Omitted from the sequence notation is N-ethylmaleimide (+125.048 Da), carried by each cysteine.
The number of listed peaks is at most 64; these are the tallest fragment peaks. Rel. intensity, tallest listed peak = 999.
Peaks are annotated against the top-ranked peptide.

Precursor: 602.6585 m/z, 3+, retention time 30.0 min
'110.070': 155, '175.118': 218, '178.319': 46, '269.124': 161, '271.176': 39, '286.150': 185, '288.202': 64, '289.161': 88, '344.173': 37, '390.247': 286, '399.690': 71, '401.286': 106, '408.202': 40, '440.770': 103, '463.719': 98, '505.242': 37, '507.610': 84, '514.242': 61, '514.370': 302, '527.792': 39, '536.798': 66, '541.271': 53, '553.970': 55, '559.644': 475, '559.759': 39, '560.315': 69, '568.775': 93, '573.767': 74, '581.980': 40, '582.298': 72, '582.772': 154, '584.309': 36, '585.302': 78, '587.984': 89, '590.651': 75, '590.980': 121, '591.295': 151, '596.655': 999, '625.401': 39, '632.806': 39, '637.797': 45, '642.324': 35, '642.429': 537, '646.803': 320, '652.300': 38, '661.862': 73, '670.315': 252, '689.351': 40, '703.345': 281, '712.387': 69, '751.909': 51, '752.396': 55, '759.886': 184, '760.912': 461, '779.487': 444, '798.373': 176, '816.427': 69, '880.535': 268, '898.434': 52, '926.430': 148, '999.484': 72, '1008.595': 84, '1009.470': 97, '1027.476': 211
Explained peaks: 175.12 y1, 288.20 y2, 401.29 y3, 514.37 y4, 642.43 y5, 779.49 y6, 390.25 y6²⁺, 880.54 y7, 440.77 y7²⁺, 1008.60 y8, 661.86 y11²⁺, 712.39 y12²⁺, 760.91 y13²⁺, 507.61 y13³⁺, 559.64 y14³⁺, 286.15 b2, 541.27 b5, 670.32 b6, 798.37 b7, 399.69 b7²⁺, 926.43 b8, 463.72 b8²⁺, 1027.48 b9, 514.24 b9²⁺, 582.77 b10²⁺, 646.80 b11²⁺, 703.35 b12²⁺, 759.89 b13²⁺, 816.43 b14²⁺, 271.18 y2-NH3, 625.40 y5-NH3, 560.32 y9-NH3²⁺, 751.91 y13-H2O²⁺, 752.40 y13-NH3²⁺, 269.12 b2-NH3, 652.30 b6-H2O, 1009.47 b9-H2O, 505.24 b9-H2O²⁺, 573.77 b10-H2O²⁺, 637.80 b11-H2O²⁺, 642.32 a6, 898.43 a8, 999.48 a9, 596.66 p-H2O³⁺, 110.07 imm. H
Peptide: ERPTGEQQTHQLIIR
Confidence: 99%
Molecular formula: C76H128N26O25 | Error: -0.4 ppm | Intensity explained: 86% | Cleavages seen: 14 of 14 | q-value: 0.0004 | Order not fixed by the main ion series: none

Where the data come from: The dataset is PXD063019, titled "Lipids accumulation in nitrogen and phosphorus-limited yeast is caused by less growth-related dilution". The study covers Yarrowia lipolytica and Rhodotorula toruloides. Sample details: strain: IFO0880; material: cells; method: label-free data-dependent acquisition, Orbitrap Fusion Lumos. Proteolytic enzyme: trypsin. The experiment used HCD for fragmentation.